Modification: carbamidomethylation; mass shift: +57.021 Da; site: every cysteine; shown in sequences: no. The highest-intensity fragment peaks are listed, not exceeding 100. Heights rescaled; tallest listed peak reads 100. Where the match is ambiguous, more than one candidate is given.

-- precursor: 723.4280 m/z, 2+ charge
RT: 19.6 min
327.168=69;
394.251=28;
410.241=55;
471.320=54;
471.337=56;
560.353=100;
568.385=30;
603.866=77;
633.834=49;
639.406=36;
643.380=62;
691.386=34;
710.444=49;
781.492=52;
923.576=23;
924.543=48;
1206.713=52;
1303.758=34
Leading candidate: AAPSPVAAAAAPPKVK [99%]
PTMs: none
Chemical formula: C66H112N18O18
Error: +0.9 ppm
Intensity explained: 73%
Cleavages seen: 8 of 15
Protein match: methylmalonate-semialdehyde dehydrogenase (CoA acylating) (CHLRE_16g675650v5, A8J3L9)
Residues: 22-37
Precursor neutral mass: 1444.841 Da
Peptide ends: one end was not made by the enzyme
Fragment assignments: 560.35 = y12 2+, 603.87 = y13 2+, 327.17 = b4, 643.38 = y14-H2O 2+, 471.34 = y4, 410.24 = PVAAA internal, 781.49 = y8, 1206.71 = y13, 710.44 = y7, 1303.76 = y14, 568.39 = y5, 923.58 = y10

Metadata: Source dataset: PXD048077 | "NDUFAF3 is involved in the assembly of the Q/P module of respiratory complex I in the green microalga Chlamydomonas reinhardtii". Sample from Chlamydomonas reinhardtii. Sample conditions: material: purified mitochondria; extract: immunoprecipitation eluate. Digestion protease: trypsin. Measurements were performed with Q Exactive as the instrument.